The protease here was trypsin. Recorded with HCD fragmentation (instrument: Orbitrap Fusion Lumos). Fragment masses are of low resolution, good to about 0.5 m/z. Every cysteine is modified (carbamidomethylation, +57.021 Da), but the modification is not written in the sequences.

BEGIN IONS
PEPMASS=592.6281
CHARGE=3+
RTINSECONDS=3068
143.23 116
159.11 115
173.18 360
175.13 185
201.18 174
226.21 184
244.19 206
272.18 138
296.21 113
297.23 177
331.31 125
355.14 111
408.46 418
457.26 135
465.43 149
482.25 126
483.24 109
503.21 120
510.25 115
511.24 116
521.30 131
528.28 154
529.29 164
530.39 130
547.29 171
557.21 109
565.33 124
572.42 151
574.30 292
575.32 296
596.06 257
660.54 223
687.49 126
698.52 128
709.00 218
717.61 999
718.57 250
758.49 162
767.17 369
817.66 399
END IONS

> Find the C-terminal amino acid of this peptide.
Arginine, R.

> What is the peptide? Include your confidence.
#1 AATVNEMEDLLEERR (0.99)

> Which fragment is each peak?
| m/z | ion |
|---|---|
| 175.13 | y1 |
| 331.31 | y2 |
| 408.46 | y6(2+) |
| 596.06 | y9(2+) |
| 660.54 | y10(2+) |
| 717.61 | y11(2+) |
| 767.17 | y12(2+) |
| 817.66 | y13(2+) |
| 143.23 | b2 |
| 244.19 | b3 |
| 457.26 | b5 |
| 226.21 | b3-H2O |

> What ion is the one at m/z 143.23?
What appears at m/z 143.23 is b2, namely the first 2 residues (AA), charge 1+.

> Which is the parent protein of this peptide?
Uncharacterized protein (Tb11.39.0010, Q386X1), residues 242 to 256; number of other genes with the same peptide: 2.

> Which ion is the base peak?
m/z 717.61 represents y11(2+), namely the last 11 residues (NEMEDLLEERR), charge 2+.